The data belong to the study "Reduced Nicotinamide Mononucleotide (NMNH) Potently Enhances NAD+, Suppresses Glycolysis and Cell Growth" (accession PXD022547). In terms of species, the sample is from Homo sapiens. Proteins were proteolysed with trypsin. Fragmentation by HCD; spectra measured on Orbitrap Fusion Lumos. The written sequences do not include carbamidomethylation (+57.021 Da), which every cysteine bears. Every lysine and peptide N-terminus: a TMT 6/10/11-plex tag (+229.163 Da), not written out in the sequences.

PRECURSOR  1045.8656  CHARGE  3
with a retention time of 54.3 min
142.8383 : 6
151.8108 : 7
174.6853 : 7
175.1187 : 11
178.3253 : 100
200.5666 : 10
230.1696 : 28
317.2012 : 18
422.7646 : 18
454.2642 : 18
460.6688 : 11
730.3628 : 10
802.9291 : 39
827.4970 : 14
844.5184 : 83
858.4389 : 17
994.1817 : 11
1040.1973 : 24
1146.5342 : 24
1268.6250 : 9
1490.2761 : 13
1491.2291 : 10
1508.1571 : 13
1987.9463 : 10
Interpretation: SHFEQWGTLTDCVVMRDPNTKR
ID confidence: 90%
Other candidates: none
Precursor mass error: -1.5 ppm
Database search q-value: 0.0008
Precursor neutral mass: 3134.575 Da
Residues whose order the peaks leave open: F3-E4, W6-D11, C12-D17, P18-K21
Assignments: 175.1187 (y1), 230.1696 (intact tag), 317.2012 (b1), 422.7646 (y5(2+)), 454.2642 (b2), 730.3628 (b4), 802.9291 (y11(2+)), 827.4970 (y5-NH3), 844.5184 (y5), 858.4389 (b5), 1040.1973 (parent-NH3(3+)), 1146.5342 (b17(2+))